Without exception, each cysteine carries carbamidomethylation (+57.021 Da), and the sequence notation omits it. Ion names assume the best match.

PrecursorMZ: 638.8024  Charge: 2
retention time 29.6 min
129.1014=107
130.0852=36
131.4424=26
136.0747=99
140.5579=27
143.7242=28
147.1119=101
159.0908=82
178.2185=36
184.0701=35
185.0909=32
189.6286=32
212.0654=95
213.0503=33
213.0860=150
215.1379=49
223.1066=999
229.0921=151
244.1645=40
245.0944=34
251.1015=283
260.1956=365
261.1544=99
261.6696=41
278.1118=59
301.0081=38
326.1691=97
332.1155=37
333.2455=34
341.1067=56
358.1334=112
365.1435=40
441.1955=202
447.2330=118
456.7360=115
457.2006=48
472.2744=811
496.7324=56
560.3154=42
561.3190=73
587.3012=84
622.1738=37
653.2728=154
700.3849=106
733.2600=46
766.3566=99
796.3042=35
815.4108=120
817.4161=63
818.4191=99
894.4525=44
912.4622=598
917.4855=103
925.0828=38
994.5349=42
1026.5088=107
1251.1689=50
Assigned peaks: 147.1119 y1, 260.1956 y2, 472.2744 y4, 587.3012 y5, 700.3849 y6, 815.4108 y7, 912.4622 y8, 456.7360 y8(2+), 1026.5088 y9, 251.1015 b2, 365.1435 b3, 129.1014 y1-18, 130.0852 y1-17, 894.4525 y8-18, 223.1066 a2, 185.0909 PD-28 internal, 213.0860 PD internal, 278.1118 YN internal, 326.1691 PDL internal, 441.1955 PDLD internal, 653.2728 PDLDPD internal, 136.0747 imm Y
Putative IDs:
* SYNPDLDPDIK | 99%
Mods: none
Formula: C56H85N13O21
Calculated mass: 1275.5983 Da
Probably mixed in: NNEVEQIWNK, charge 2, m/z 637.31; its peaks: 229.0921 b2, 261.1544 y2, 358.1334 b3, 447.2330 y3, 457.2006 b4, 560.3154 y4, 817.4161 y6

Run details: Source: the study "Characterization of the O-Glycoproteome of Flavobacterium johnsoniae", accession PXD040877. Sample: Flavobacterium johnsoniae UW101. Experimental condition: strain: UW101; material: soluble fraction; extract: SDS-PAGE gel bands, trypsin digest. Digestion enzyme: trypsin. The experiment used Orbitrap Fusion Lumos as its mass spectrometer.